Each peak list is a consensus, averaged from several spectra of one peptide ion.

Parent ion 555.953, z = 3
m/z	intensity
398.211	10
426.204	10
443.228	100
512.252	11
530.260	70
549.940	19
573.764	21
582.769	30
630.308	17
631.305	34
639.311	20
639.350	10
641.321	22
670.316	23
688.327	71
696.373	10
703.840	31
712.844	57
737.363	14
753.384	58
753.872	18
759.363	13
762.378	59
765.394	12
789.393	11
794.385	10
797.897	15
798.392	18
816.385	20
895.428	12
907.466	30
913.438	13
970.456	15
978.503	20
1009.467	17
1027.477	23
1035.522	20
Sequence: AAVFLHGGPGAGTSPGNR (99%)
Mods: none | Share of listed intensity explained: 87%
Annotated peaks: FLH internal (398.211) | y4-NH3 (426.204) | y4 (443.228) | y5-H2O (512.252) | y5 (530.260) | prec-H2O(3+) (549.940) | y13-H2O(2+) (573.764) | y13(2+) (582.769) | y14-H2O(2+) (630.308) | y6 (631.305) | y14(2+) (639.311) | b6 (639.350) | y7-H2O (670.316) | y7 (688.327) | b7 (696.373) | y15-H2O(2+) (703.840) | y15(2+) (712.844) | y16-NH3(2+) (753.872) | y8 (759.363) | y16(2+) (762.378) | y17(2+) (797.897) | y17(2+) M+1 (798.392) | y9 (816.385) | y10-H2O (895.428) | b10 (907.466) | y10 (913.438) | y11 (970.456) | b11 (978.503) | y12-H2O (1009.467) | y12 (1027.477) | b12 (1035.522)

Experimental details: Biological source: Zea mays. Fragmentation technique: CID.